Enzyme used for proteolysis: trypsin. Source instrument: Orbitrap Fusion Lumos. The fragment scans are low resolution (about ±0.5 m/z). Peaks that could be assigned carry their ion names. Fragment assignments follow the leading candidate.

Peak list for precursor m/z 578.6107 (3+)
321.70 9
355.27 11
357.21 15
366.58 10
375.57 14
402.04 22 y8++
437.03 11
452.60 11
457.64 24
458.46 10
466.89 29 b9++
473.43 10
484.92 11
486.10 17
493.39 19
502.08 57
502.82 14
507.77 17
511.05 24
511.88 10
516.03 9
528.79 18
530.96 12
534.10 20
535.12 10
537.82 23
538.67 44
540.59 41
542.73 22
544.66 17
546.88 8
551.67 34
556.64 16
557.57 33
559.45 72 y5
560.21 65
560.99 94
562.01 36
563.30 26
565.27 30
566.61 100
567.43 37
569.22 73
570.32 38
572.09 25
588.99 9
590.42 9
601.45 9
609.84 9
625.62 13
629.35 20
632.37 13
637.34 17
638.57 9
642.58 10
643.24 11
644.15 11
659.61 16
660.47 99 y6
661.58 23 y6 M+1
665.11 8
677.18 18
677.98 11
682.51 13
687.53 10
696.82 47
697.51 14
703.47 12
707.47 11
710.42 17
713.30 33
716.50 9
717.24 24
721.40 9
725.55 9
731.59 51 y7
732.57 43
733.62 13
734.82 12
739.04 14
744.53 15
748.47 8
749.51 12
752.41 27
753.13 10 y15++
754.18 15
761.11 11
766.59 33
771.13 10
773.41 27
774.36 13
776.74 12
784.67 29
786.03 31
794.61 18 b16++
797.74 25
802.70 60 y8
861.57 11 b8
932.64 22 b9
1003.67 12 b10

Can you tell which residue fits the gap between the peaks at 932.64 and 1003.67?
The interval measures 71.03 and matches alanine (A), residue mass 71.04.

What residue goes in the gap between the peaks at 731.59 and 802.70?
Taking the difference yields 71.11, in agreement with alanine (A), residue mass 71.04.

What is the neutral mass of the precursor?
Computed: 1732.810 Da. Method: (m/z − 1.00728) × 3.

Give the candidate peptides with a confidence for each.
TKEGDSDQAAATSPVEK [99%]

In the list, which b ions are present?
b8, b9, b10 and b16.